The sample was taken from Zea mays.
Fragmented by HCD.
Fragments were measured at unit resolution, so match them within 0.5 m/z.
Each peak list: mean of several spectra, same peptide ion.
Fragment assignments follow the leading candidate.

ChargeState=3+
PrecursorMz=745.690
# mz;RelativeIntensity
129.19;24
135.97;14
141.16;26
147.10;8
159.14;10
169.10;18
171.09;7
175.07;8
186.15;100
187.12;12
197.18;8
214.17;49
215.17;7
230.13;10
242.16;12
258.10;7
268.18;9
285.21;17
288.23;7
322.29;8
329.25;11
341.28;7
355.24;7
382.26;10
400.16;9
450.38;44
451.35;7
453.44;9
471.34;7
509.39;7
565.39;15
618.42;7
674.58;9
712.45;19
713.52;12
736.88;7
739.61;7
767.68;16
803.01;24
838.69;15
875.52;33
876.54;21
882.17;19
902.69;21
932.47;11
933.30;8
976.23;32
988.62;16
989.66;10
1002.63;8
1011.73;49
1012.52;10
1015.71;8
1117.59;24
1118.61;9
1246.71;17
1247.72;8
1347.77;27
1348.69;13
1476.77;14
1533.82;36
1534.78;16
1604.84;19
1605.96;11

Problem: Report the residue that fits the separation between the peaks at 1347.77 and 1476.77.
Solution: Taking the difference yields 129.00, in agreement with glutamate (E), residue mass 129.04.

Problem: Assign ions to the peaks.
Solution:
mz,ion
147.10,y1 +K
450.38,y3 +FR
565.39,y4 +D
712.45,y5 +F
875.52,y6 +Y
988.62,y7 +I
1117.59,y8 +E
1246.71,y9 +E
1347.77,y10 +T
674.58,y10^2
1476.77,y11 +E
1533.82,y12 +G
767.68,y12^2
1604.84,y13 +A
803.01,y13^2
838.69,y14^2 +A
882.17,y15^2 +S
932.47,y16^2 +T
976.23,y17^2 +S
1011.73,y18^2 +A
214.17,b2 +NV
285.21,b3 +A
129.19,y1-18
1002.63,y18-18^2
197.18,b2-17
268.18,b3-17
355.24,b4-17
186.15,a2
451.35,y3 isotope
876.54,y6 isotope
989.66,y7 isotope
1348.69,y10 isotope
1534.78,y12 isotope
1605.96,y13 isotope

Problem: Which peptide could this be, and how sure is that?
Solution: NVASTSAAGETEEIYFDFRK
Confidence in the match: secure, 99%
Other contenders: n/a

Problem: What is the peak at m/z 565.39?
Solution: At m/z 565.39 the ion is y4, which denotes the last 4 residues (DFRK), charge 1+.

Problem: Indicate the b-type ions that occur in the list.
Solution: b2 and b3.

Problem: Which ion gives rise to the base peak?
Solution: m/z 186.15, ion a2, the first 2 residues (NV), charge 1+, minus CO.

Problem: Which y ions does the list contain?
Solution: y1, y3, y4, y5, y6, y7, y8, y9, y10, y11, y12, y13, y14, y15, y16, y17 and y18.